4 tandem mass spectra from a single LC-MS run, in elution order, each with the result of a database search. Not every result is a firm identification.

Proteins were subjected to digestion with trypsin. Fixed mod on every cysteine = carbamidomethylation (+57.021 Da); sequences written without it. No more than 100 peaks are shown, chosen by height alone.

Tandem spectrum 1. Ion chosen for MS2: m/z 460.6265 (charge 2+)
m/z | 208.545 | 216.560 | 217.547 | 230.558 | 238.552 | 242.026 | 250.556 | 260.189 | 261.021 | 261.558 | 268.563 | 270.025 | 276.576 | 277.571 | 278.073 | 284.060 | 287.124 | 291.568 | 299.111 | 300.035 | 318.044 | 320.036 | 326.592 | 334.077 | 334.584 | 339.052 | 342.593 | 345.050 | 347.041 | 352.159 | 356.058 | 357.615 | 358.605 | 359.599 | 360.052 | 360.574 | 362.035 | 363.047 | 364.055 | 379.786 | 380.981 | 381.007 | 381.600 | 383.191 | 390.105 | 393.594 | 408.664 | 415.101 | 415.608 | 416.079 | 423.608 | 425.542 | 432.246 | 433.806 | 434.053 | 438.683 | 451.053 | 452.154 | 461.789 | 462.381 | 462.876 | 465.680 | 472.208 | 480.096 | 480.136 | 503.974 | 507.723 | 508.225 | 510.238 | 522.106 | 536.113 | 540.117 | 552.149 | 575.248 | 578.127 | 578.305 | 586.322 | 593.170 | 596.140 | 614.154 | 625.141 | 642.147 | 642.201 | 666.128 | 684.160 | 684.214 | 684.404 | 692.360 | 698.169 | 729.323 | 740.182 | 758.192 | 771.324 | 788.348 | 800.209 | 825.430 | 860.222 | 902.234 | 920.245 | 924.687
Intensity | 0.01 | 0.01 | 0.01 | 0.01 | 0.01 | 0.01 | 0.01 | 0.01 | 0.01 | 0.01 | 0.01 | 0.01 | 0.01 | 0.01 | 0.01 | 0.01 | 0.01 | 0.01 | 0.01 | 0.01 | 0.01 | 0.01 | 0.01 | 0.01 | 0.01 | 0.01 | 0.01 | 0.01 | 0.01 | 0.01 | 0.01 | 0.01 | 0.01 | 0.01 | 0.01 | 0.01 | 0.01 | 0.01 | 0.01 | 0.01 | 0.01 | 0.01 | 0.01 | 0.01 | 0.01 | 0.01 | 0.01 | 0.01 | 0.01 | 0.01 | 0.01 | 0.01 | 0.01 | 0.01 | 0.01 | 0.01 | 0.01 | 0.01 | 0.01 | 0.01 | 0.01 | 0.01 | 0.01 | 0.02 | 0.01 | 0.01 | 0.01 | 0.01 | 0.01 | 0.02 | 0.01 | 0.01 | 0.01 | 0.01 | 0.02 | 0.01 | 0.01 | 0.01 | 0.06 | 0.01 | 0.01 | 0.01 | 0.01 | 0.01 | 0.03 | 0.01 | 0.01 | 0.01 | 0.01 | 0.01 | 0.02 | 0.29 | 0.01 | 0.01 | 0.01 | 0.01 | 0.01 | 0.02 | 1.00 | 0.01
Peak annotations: none made
Rank 1: unknown

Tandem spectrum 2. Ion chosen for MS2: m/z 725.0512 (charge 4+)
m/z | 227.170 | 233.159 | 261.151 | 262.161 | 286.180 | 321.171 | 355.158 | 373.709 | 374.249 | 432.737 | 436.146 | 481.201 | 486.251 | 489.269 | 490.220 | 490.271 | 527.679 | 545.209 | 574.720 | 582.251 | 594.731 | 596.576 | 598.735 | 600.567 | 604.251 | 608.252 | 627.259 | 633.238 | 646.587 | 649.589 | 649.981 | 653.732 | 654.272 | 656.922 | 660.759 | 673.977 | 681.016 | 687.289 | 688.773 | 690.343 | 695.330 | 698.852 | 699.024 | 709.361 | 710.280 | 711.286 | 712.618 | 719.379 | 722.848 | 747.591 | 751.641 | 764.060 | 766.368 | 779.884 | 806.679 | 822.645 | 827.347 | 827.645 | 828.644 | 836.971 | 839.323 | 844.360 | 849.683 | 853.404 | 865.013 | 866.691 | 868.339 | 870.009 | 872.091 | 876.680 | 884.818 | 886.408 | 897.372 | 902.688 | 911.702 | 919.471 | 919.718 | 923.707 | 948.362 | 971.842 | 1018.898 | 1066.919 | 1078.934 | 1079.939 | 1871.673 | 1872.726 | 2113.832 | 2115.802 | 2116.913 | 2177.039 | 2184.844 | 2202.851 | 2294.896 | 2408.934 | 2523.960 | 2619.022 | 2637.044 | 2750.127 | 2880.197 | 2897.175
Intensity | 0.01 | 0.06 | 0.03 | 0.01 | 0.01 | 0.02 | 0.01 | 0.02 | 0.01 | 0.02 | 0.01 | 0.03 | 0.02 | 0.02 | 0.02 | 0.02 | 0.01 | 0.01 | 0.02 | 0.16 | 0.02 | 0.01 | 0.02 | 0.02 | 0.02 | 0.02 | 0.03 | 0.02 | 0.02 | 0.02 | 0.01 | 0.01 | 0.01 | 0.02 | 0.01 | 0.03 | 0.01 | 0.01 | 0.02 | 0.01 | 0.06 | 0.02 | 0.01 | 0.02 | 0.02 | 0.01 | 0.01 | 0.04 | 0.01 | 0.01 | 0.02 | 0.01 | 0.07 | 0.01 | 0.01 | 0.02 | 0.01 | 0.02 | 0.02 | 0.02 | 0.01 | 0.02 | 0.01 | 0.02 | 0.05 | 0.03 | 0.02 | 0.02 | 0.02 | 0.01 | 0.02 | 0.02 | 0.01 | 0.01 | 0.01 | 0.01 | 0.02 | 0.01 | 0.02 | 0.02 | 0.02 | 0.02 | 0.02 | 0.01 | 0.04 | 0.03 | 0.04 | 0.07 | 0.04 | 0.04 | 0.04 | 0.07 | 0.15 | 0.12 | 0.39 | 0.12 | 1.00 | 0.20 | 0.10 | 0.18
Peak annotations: none made
Rank 1: no peptide assigned

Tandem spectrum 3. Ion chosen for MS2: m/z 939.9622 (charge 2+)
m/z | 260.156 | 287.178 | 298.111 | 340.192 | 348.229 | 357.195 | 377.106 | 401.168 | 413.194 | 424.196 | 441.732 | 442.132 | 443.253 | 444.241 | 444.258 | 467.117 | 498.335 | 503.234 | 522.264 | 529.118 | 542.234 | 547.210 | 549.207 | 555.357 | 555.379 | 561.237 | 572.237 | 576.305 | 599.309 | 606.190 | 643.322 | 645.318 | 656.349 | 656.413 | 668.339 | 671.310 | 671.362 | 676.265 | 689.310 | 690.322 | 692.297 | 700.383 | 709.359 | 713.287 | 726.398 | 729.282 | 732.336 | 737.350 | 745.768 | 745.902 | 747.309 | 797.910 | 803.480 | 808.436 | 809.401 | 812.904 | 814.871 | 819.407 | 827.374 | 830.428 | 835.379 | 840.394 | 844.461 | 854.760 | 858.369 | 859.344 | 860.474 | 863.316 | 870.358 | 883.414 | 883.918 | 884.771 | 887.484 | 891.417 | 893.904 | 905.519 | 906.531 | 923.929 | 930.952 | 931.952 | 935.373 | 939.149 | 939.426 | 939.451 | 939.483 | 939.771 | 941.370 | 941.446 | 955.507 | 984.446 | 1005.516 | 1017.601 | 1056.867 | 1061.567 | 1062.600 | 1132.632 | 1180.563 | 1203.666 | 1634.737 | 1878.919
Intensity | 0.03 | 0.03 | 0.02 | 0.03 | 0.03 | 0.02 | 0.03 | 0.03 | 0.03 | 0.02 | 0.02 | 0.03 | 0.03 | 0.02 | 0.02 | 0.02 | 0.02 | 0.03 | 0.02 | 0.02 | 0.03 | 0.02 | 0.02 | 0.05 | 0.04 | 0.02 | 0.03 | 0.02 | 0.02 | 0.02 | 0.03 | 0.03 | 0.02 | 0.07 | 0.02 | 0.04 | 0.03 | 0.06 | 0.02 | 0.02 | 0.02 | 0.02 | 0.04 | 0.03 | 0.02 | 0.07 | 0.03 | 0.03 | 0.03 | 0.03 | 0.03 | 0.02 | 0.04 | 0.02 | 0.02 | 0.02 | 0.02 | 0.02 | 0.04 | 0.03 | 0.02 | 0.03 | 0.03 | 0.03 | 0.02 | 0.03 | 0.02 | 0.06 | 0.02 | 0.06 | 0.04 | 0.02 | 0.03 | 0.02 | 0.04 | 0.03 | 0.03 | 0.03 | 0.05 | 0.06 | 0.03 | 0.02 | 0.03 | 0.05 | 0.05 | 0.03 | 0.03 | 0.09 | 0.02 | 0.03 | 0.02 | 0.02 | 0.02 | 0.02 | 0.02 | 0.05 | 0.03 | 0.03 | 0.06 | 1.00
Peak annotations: none made
Rank 1: no peptide assigned

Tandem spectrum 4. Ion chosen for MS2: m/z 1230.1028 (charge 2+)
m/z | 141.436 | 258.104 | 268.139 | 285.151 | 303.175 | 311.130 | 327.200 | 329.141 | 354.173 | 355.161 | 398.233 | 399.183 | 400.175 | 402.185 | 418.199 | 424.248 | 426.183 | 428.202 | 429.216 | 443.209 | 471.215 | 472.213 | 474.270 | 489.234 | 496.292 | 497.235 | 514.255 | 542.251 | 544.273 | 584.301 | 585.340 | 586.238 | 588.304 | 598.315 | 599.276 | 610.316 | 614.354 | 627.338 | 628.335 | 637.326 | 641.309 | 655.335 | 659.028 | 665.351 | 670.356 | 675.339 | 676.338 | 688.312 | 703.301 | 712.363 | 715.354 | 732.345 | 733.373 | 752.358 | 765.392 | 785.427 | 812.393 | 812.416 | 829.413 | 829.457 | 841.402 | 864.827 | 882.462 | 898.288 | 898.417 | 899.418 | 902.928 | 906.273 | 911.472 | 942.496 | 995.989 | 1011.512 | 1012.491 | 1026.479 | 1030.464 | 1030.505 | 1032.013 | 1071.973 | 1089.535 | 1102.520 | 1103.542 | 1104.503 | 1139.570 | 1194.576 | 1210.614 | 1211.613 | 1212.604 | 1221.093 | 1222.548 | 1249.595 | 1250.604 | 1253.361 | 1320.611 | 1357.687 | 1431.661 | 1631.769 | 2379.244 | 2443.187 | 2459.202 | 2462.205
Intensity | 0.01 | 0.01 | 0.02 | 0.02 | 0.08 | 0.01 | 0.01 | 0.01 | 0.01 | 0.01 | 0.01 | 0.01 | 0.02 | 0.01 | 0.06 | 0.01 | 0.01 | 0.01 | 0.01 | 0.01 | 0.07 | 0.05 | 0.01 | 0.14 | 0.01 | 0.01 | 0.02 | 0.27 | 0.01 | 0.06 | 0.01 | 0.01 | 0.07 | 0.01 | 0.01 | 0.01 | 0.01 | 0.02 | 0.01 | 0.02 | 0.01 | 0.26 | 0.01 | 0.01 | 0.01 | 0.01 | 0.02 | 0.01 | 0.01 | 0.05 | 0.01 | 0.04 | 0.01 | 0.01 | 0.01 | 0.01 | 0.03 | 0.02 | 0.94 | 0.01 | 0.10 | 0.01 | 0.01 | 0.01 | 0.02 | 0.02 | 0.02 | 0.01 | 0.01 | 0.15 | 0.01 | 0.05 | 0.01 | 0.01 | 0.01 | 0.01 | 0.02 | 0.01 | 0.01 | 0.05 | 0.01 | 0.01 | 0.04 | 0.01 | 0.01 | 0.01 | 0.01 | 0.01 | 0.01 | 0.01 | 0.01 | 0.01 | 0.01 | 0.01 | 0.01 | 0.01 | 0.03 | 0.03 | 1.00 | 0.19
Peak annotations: none made
Rank 1: not identified